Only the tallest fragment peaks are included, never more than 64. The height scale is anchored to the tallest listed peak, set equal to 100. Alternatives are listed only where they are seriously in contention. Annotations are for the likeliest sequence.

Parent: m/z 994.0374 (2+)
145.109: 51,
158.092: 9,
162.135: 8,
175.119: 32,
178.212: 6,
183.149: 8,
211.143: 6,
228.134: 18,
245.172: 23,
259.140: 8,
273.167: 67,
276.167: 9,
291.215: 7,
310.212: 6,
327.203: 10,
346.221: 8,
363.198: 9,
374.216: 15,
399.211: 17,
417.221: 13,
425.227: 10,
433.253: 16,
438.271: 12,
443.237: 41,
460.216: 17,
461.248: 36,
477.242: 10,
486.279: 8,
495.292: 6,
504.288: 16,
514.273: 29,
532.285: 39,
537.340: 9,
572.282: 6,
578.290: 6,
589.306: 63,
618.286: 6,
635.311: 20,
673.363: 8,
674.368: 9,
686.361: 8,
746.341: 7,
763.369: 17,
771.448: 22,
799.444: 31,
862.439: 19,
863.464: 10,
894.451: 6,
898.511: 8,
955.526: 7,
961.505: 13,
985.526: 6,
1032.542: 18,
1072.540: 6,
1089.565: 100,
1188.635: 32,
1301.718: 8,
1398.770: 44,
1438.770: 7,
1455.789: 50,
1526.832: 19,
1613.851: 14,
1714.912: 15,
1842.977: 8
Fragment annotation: 175.119 is y(1), 276.167 is y(2), 363.198 is y(3), 477.242 is y(4), 578.290 is y(5), 635.311 is y(6), 763.369 is y(7), 862.439 is y(8), 961.505 is y(9), 1032.542 is y(10), 1089.565 is y(11), 1188.635 is y(12), 1301.718 is y(13), 1398.770 is y(14), 1455.789 is y(15), 1526.832 is y(16), 1613.851 is y(17), 1714.912 is y(18), 273.167 is b(1), 374.216 is b(2), 461.248 is b(3), 532.285 is b(4), 589.306 is b(5), 686.361 is b(6), 799.444 is b(7), 898.511 is b(8), 955.526 is b(9), 158.092 is y(1)-17, 259.140 is y(2)-17, 460.216 is y(4)-17, 618.286 is y(6)-17, 746.341 is y(7)-17, 1072.540 is y(11)-17, 1438.770 is y(15)-17, 443.237 is b(3)-18, 514.273 is b(4)-18, 572.282 is b(5)-17, 245.172 is a(1), 346.221 is a(2), 433.253 is a(3), 504.288 is a(4), 771.448 is a(7), 985.526 is parent-17^2, 183.149 is int PL-28, 211.143 is int PL, 228.134 is int VQ, 310.212 is int PLV, 327.203 is int VVQ, 438.271 is int PLVGA, 537.340 is int PLVGAV, 145.109 is intact tag
Best candidate: (itraq4)-QTSAGPLVGAVVQGTNSTR
Estimated confidence: high, 99%
PTMs: an iTRAQ 4-plex tag on the N-terminus | Precursor error: -0.7 ppm | Backbone bonds with an ion: 18 of 18 | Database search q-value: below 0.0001 | Measured neutral mass: 1986.060 Da | Order not fixed by the main ion series: none

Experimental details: organism=Mus musculus. Recorded for this sample: material: sperm; itraq mix: Cmtm4 knockout and wild type. Digestion of the proteins employed trypsin. Data acquired on Q Exactive.